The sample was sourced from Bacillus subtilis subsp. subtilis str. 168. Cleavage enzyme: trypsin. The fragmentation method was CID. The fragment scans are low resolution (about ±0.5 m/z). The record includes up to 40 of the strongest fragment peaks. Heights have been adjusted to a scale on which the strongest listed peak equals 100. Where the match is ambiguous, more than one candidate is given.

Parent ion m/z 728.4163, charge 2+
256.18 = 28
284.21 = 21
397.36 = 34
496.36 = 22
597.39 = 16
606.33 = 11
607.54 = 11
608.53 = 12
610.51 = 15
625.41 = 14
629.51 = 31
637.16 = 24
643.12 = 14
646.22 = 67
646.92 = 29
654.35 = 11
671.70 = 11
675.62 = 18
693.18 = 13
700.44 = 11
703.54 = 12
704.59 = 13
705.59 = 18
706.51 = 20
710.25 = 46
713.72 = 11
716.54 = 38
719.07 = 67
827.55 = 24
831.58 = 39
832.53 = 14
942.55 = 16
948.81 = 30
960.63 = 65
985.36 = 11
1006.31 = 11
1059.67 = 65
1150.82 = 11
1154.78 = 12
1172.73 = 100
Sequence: (+57.02)-LIIVEDSPLLMR (prob. 0.45)
Peak identities:
| m/z | ion |
|---|---|
| 256.18 | a2 |
| 284.21 | b2 |
| 397.36 | b3 |
| 496.36 | b4 |
| 597.39 | a5 |
| 625.41 | b5 |
| 629.51 | y5 |
| 716.54 | y6 |
| 719.07 | precursor-H2O²⁺ |
| 827.55 | b7 |
| 831.58 | y7 |
| 832.53 | y7 M+1 |
| 942.55 | y8-H2O |
| 960.63 | y8 |
| 1059.67 | y9 |
| 1150.82 | b10 |
| 1154.78 | y10-H2O |
| 1172.73 | y10 |